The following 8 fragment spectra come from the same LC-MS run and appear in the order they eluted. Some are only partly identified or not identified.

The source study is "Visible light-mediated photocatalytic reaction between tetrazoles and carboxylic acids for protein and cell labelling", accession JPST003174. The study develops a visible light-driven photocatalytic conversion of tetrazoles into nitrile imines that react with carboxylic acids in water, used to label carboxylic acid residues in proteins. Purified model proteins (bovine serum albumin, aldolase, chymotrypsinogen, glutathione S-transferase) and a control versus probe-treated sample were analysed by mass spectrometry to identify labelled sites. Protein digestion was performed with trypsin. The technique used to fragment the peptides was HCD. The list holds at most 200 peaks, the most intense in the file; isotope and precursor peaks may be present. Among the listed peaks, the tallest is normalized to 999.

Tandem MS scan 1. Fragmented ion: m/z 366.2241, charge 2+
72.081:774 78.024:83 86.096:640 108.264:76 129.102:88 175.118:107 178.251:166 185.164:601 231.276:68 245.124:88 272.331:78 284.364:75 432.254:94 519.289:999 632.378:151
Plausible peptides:
1) VLSGLSR - 99%
Calculated mass: 730.4337 Da; Explained intensity: 85%; Residues the ladder does not order: G4-S6
Assigned peaks: y(5) at 519.29, immonium V at 72.08, immonium L/I at 86.10, a(2) at 185.16, y(6) at 632.38, y(1) at 175.12, y(4) at 432.25, y(2)-17 at 245.12

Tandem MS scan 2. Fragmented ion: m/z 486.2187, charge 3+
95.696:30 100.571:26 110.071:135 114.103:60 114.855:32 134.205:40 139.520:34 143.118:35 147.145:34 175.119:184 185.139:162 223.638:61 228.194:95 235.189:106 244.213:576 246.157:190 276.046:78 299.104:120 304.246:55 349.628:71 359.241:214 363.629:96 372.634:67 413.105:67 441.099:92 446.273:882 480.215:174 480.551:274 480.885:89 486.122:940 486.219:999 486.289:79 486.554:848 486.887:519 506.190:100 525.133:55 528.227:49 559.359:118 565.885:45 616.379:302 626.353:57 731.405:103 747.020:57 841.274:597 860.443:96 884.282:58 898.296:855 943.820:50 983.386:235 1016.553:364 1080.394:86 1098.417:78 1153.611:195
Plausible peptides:
1) C[+39.9949]C[+57.0215]HREDGLSLAR - 90%
Calculated mass: 1455.6347 Da; Explained intensity: 72%; Residues the ladder does not order: C1-C2
Assigned peaks: p(3+) at 486.22, y(4) at 446.27, b(7) at 898.30, p(3+) 13C at 486.55, b(6) at 841.27, p(3+) 13C2 at 486.89, y(9) at 1016.55, y(6) at 616.38, p-17(3+) at 480.55, y(3) at 359.24, y(10) at 1153.61, y(2) at 246.16, y(1) at 175.12, p-18(3+) at 480.22, immonium H at 110.07, b(4)(2+) at 299.10, y(5) at 559.36, y(7) at 731.41, b(8)(2+) at 506.19, b(5)(2+) at 363.63, y(8) at 860.44, b(3) at 441.10, p-17(3+) 13C at 480.89, b(9)-18 at 1080.39, a(2) at 276.05, b(9) at 1098.42, a(3) at 413.11, y(4)(2+) at 223.64

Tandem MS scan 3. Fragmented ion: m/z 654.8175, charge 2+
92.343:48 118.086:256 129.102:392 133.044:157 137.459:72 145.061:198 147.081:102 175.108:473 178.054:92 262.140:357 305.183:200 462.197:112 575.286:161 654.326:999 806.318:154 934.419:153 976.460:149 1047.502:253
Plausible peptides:
1) IKDAM[+15.9949]IC[+57.0215]AGASGV - 90%
Calculated mass: 1307.6214 Da; Explained intensity: 50%; Residues the ladder does not order: I1-M5, I6-G9
Assigned peaks: y(2) at 175.11, y(3) at 262.14, y(1) at 118.09, b(10) at 1047.50, int. SG at 145.06, b(5) at 575.29, immonium C(cam) at 133.04, y(10)-18 at 934.42, b(9) at 976.46

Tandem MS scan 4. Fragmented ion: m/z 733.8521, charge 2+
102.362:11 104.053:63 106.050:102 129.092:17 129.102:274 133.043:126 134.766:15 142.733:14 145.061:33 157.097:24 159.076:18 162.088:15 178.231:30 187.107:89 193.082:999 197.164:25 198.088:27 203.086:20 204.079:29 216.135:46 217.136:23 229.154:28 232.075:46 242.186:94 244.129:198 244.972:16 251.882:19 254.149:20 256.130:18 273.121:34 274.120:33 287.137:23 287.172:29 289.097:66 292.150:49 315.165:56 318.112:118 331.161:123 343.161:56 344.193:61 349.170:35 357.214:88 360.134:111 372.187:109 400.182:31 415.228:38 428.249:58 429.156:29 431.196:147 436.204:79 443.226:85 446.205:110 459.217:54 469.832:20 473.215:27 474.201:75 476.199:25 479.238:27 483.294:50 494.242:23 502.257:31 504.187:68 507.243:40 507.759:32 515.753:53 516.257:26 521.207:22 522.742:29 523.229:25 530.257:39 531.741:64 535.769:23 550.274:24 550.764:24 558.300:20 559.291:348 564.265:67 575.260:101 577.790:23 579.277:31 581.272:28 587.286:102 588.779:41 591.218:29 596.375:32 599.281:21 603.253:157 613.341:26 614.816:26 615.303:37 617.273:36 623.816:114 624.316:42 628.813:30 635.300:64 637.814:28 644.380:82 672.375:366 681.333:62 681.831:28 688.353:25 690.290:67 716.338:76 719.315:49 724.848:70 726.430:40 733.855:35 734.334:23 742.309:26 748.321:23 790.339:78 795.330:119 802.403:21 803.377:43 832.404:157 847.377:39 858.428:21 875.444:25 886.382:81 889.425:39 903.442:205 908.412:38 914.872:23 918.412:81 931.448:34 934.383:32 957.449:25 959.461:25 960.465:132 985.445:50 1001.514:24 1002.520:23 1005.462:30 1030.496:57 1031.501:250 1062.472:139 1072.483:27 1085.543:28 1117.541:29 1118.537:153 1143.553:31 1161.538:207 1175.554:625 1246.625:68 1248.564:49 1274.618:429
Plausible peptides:
1) IKDAMIC[+57.0215]AGASGVSS - 99%
Calculated mass: 1465.6905 Da; Explained intensity: 64%; Residues the ladder does not order: I1-K2
Assigned peaks: y(2) at 193.08, b(12) at 1175.55, b(13) at 1274.62, b(6) at 672.38, b(5) at 559.29, int. GV-28 at 129.10, b(10) at 1031.50, b(8) at 903.44, int. KD at 244.13, b(7) at 832.40, b(11) at 1118.54, int. DAMI at 431.20, b(9) at 960.47, immonium C(cam) at 133.04, y(4)-18 at 331.16, y(9) at 795.33, int. DAM at 318.11, int. C[+57.0215]AGA at 360.13, int. KDAM at 446.21, y(1) at 106.05, b(2) at 242.19, int. VS at 187.11, b(3) at 357.21, a(6) at 644.38, y(5) at 436.20, p-18(2+) at 724.85, a(13) at 1246.63, y(7) at 564.27, int. C[+57.0215]AG at 289.10, y(8) at 635.30, immonium M at 104.05, b(14)(2+) at 681.33, b(4) at 428.25, int. KDA at 315.17, y(3) at 292.15, int. KD-28 at 216.14, int. C[+57.0215]A at 232.08, y(6) at 507.24, y(10) at 908.41, p(2+) at 733.86, y(4) at 349.17, int. GASG at 273.12, int. IC[+57.0215] at 274.12, int. SG at 145.06, b(12)-18(2+) at 579.28, b(13)-18(2+) at 628.81, int. C[+57.0215]A-28 at 204.08, b(13)(2+) at 637.81, b(14)(2+) 13C at 681.83, int. AMIC[+57.0215] at 476.20, a(8) at 875.44, int. GV at 157.10, b(11)-18(2+) at 550.76, int. AGAS at 287.14, int. AM at 203.09, int. AS at 159.08

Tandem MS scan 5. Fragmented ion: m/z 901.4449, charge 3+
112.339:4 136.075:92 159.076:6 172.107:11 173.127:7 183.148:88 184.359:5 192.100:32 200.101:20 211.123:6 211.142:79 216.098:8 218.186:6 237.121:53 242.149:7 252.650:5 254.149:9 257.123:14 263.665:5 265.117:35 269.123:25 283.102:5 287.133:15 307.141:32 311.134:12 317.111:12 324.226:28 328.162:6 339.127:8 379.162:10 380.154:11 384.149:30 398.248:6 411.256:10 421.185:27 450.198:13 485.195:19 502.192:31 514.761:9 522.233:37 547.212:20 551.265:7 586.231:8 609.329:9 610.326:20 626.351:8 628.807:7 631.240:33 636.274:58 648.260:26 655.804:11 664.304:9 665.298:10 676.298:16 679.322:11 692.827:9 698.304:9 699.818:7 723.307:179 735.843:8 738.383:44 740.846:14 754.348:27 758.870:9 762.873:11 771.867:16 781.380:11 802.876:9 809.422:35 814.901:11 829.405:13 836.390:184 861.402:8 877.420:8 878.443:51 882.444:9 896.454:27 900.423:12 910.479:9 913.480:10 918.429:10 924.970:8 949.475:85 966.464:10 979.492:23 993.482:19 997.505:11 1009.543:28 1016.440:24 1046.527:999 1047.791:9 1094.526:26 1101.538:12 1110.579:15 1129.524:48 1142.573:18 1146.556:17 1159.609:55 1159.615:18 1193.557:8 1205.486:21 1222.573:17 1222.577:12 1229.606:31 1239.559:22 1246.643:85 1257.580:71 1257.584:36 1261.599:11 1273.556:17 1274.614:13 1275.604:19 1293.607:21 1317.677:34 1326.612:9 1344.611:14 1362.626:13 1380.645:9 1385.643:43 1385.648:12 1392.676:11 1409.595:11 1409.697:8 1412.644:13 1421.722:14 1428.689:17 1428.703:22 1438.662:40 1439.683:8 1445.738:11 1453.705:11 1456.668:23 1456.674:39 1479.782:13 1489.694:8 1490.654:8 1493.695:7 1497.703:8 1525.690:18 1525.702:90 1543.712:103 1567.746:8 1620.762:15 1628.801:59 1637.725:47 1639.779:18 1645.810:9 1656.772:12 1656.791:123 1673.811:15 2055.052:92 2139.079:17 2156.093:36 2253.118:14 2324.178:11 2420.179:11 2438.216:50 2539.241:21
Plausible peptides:
1) YTNAN[-17.0265]TPDRLQQASLPLLSNTNC[+57.0215]K - 70%
2) YTN[-17.0265]ANTPDRLQQASLPLLSNTNC[+57.0215]K - 5%
3) other - 25%
Assigned peaks, assuming the first: y(9) at 1046.53, y(7) at 836.39, y(6) at 723.31, b(15) at 1656.79, b(14) at 1543.71, y(18) at 2055.05, immonium Y at 136.08, b(14)-18 at 1525.70, int. LP-28 at 183.15, y(8) at 949.48, y(11) at 1246.64, int. LP at 211.14, a(15) at 1628.80, y(5) at 636.27, a(2) at 237.12, y(22) at 2438.22, b(10) at 1129.52, int. PDRLQQ at 738.38, b(12) at 1385.64, b(13)-18 at 1438.66, b(13) at 1456.67, y(4) at 522.23, y(19) at 2156.09, b(11) at 1257.58, b(2) at 265.12, y(12) at 1317.68, b(6)-17 at 631.24, y(2) at 307.14, y(11)-17 at 1229.61, int. TNAN[-17.0265] at 384.15, int. LPL at 324.23, y(3) at 421.19, b(6) at 648.26, int. TNA-18 at 269.12, b(9) at 1016.44, b(11)-18 at 1239.56, y(13)-17 at 1428.70, y(23) at 2539.24, b(5) at 547.21, int. QA at 200.10, int. PDRLQ at 610.33, b(15)-17 at 1639.78, y(10) at 1159.62, y(10)-17 at 1142.57, a(13) at 1428.69, y(19)-17 at 2139.08, int. TNA at 287.13, y(20) at 2253.12, int. QQ at 257.12, b(4) at 450.20, y(21) at 2324.18, y(22)-18 at 2420.18, int. QA-28 at 172.11, y(13) at 1445.74, y(16)-17(2+) at 913.48, b(3) at 379.16, int. SLPL at 411.26, y(9)-18(2+) at 514.76, int. PLLSNT at 626.35, b(16)(2+) at 877.42, int. TN at 216.10, b(17)-18(2+) at 924.97, int. LQ at 242.15, int. RLQ at 398.25, int. QQA at 328.16, int. AS at 159.08, int. NAN[-17.0265] at 283.10

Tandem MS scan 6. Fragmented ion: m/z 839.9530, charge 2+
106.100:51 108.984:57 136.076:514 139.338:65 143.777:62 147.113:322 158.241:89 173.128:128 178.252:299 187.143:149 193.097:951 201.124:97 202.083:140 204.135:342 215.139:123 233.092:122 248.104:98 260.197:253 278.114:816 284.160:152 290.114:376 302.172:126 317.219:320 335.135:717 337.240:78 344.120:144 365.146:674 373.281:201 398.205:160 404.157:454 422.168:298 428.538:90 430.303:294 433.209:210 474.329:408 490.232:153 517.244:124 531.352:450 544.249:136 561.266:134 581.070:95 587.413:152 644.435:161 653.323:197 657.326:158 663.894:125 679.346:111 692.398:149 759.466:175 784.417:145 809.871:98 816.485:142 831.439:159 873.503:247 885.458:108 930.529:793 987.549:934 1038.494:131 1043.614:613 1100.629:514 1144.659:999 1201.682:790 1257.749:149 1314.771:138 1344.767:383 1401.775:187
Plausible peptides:
1) [+57.0215]-YNSLTINNDITLLK - 70%
2) other - 30%
Assigned peaks: y(10) at 1144.66, a(1) at 193.10, y(8) at 930.53, b(2) at 335.14, y(9) at 1043.61, immonium Y at 136.08, b(3)-18 at 404.16, y(4) at 474.33, y(12) at 1344.77, y(1) at 147.11, b(3) at 422.17, y(2) at 260.20, y(3) at 373.28, p-17(2+) at 831.44, y(5) at 587.41, int. SLT-18 at 284.16, y(11) at 1257.75, int. LT-28 at 187.14, int. NND at 344.12, y(7) at 816.49, int. NS at 202.08, int. SL-28 at 173.13, int. SLT at 302.17, b(4)-18 at 517.24, int. LT at 215.14, int. SL at 201.12

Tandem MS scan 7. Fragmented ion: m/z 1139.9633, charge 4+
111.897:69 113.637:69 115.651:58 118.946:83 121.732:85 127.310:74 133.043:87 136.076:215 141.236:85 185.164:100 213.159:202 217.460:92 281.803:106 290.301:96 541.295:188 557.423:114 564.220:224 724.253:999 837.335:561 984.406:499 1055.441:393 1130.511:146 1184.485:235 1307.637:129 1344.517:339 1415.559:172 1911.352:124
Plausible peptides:
1) VLVDNPYTNNYSYSC[+57.0215]SNNEITC[+57.0215]SSENNAC[+57.0215]EAFIC[+57.0215]NC[+57.0215]DR as its M+2 isotope - 85%
2) other - 15%
Calculated mass: 4553.8199 Da; Explained intensity: 76%; Residues the ladder does not order: V1-L2, V3-N5, P6-N27, N35-R38
Assigned peaks: y(5) at 724.25, y(6) at 837.34, y(7) at 984.41, y(8) at 1055.44, y(10) at 1344.52, y(9) at 1184.49, y(4) at 564.22, immonium Y at 136.08, b(2) at 213.16, b(5) at 541.30, y(11) at 1415.56, a(2) at 185.16, immonium C(cam) at 133.04

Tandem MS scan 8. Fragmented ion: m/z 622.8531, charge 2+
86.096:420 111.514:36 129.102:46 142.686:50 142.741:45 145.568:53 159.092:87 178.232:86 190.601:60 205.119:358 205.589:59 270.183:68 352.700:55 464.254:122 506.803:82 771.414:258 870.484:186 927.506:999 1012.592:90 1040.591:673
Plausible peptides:
1) KNGAWTLVGIVS - 85%
2) other - 15%
Calculated mass: 1243.6925 Da; Explained intensity: 85%; Residues the ladder does not order: K1-L7, V11-S12
Assigned peaks: b(9) at 927.51, b(10) at 1040.59, immonium L/I at 86.10, y(2) at 205.12, b(7) at 771.41, b(8) at 870.48, b(9)(2+) at 464.25, a(10) at 1012.59, immonium W at 159.09, int. LVG at 270.18